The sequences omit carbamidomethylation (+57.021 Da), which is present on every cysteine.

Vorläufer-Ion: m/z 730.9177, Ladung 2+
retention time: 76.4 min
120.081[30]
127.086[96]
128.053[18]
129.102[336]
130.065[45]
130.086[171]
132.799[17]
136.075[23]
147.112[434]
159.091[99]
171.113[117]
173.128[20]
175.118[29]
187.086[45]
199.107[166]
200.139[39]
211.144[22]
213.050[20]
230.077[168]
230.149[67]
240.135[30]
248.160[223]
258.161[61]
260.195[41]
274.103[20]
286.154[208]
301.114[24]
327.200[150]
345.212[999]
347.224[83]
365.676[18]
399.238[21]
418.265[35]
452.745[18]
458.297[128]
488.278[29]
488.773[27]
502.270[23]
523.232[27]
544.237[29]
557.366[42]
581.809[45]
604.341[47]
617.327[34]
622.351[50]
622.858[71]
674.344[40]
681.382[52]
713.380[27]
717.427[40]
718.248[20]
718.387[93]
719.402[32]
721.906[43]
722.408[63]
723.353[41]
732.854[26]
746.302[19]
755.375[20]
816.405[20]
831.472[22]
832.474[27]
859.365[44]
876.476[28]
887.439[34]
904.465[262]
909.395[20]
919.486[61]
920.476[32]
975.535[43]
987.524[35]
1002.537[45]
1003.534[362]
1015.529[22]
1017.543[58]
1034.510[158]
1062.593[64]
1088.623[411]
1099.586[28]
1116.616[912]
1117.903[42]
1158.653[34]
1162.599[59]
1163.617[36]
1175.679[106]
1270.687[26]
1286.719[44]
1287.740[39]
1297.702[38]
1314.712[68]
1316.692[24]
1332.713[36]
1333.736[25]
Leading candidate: VWIYRGEVLPTK [99%]
Modifications: none; Theoretical neutral mass: 1459.8187 Da; Explained intensity: 71%; Protein: Small ribosomal subunit protein uS3 (rpsC, A0ABM5M3U0); Residues: 199-210; Taxon: Bacillus atrophaeus; Neutral mass: 1459.821 Da
Fragment ions:
129.102: y1-H2O
130.086: y1-NH3
136.075: immonium Y
147.112: y1
159.091: immonium W
171.113: int(PT-CO)
199.107: int(PT)
211.144: int(LP)
230.149: y2-H2O
248.160: y2
258.161: a2
286.154: b2
327.200: y3-H2O
345.212: y3
399.238: b3
458.297: y4
502.270: b8^2
557.366: y5
681.382: y11^2
721.906: parent-H2O^2
722.408: parent-NH3^2
876.476: a7
887.439: b7-NH3
904.465: b7
975.535: a8
1003.534: b8
1062.593: y9
1088.623: a9
1099.586: b9-NH3
1116.616: b9
1158.653: y10-NH3
1175.679: y10
1286.719: a11
1297.702: b11-NH3
1314.712: b11

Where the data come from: Origin (species): Bacillus atrophaeus ATCC 9372. Experimental condition: strain: ATCC 9372; material: spores; extract: SDS-PAGE single band, trypsin digest. The sample was digested using trypsin. The peptides were measured on Q Exactive HF.